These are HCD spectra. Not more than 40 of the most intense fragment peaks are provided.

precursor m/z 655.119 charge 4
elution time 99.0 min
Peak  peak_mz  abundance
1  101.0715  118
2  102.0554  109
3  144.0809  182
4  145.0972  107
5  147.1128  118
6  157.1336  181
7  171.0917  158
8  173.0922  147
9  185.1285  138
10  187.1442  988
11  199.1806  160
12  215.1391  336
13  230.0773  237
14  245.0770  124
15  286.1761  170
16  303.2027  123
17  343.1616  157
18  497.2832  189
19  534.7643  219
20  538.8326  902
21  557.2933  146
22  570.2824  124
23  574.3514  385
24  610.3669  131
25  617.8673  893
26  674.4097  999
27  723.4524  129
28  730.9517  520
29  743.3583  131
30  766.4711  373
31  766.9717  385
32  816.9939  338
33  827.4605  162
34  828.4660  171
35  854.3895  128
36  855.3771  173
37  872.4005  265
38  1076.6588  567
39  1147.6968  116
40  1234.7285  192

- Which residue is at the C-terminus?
  G = glycine.

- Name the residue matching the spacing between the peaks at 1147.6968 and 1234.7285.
  The gap equals 87.0317 and corresponds to serine (S), which has a residue mass of 87.0320.

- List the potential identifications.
  TLDNLADELTAILSAPAKLIGHGVKG
Confidence in the match: 99%
Could also be: nothing close

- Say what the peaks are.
  102.0554 -> imm(E); 145.0972 -> int. TA-CO; 157.1336 -> int. LA-CO; 173.0922 -> int. TA; 185.1285 -> int. LA; 187.1442 -> a2; 215.1391 -> b2; 230.0773 -> int. DN; 245.0770 -> int. DE; 286.1761 -> y3-NH3; 303.2027 -> y3; 343.1616 -> int. LDN; 497.2832 -> y5; 538.8326 -> y11 2+; 557.2933 -> b5; 574.3514 -> y12 2+; 617.8673 -> y13 2+; 674.4097 -> y14 2+; 730.9517 -> y15 2+; 743.3583 -> b7; 766.4711 -> y16 2+; 766.9717 -> y16 2+ 13C; 816.9939 -> y17 2+; 854.3895 -> b8-H2O; 855.3771 -> b8-NH3; 872.4005 -> b8; 1076.6588 -> y11; 1147.6968 -> y12; 1234.7285 -> y13

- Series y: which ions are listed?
  y3, y5, y11, y12, y13, y14, y15, y16 and y17.

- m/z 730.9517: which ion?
  The signal at m/z 730.9517 corresponds to y15 2+, namely the last 15 residues (ILSAPAKLIGHGVKG), charge 2+.

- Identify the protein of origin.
  Guanylate-binding protein 6 (GBP6, Q6ZN66), residues 596 to 621.